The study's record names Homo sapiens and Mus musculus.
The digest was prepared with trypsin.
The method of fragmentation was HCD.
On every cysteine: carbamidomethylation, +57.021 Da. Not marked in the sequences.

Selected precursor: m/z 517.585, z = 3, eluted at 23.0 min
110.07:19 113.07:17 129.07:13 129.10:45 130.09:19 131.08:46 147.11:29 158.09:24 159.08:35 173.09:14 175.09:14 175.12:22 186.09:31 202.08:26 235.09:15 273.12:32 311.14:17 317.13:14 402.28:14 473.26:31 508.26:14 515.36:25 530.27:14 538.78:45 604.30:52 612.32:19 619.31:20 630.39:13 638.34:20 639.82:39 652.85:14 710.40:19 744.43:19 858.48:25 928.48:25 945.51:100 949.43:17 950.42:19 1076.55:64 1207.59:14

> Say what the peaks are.
129.10	y1-H2O
130.09	y1-NH3
131.08	a2
147.11	y1
158.09	int NA-CO
159.08	b2
186.09	int NA
202.08	int SN
273.12	b3
317.13	int NAM
402.28	y3
473.26	y8++
515.36	y4
530.27	y9-NH3++
538.78	y9++
604.30	y10++
630.39	y5
639.82	y11++
744.43	y6
858.48	y7
928.48	y8-NH3
945.51	y8
1076.55	y9
1207.59	y10

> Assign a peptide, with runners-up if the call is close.
ASNAMMSNNDLVRK
Estimated probability: 99%

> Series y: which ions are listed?
y1, y3, y4, y5, y6, y7, y8, y9, y10 and y11.

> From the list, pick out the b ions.
b2 and b3.